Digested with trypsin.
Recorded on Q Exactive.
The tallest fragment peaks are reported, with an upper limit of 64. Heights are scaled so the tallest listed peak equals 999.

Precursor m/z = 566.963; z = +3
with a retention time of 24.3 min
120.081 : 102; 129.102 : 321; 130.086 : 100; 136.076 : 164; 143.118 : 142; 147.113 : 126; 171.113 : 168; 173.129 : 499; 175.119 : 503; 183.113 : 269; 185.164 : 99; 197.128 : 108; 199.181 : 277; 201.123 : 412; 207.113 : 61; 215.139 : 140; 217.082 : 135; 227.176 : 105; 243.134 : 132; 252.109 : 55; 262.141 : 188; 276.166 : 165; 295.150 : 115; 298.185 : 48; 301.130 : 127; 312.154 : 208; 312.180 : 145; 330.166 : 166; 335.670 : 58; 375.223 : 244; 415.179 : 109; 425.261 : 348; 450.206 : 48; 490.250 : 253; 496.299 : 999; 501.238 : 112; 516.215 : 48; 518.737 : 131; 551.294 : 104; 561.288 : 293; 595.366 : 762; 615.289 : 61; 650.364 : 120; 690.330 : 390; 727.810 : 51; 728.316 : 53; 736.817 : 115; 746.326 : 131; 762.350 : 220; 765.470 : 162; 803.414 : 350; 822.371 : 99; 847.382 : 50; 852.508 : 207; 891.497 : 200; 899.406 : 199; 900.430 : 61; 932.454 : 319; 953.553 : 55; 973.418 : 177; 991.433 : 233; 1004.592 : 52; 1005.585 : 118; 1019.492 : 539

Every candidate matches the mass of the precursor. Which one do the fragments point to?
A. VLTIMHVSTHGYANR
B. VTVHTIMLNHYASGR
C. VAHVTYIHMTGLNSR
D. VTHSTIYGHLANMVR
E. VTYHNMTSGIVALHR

E, sequence VTYHNMTSGIVALHR. b and y ions matched: 1 for A, 3 for B, 2 for C, 2 for D and 15 for E.

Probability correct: 99%
Annotation: y4 at 496.299, y5 at 595.366, y1 at 175.119, a2 at 173.129, b2 at 201.123, y3 at 425.261, prec-17^3 at 561.288, b2-18 at 183.113, b9 at 991.433, y8 at 852.508, b9-18 at 973.418, GI internal at 171.113, imm. Y at 136.076, y7 at 765.470, y2 at 312.180, GI-28 internal at 143.118, b6 at 746.326, YH internal at 301.130, y2-17 at 295.150, b4 at 501.238, b7-18^2 at 415.179, b5 at 615.289, y9 at 953.553, HN internal at 252.109, b6-18 at 728.316, b7 at 847.382, y5^2 at 298.185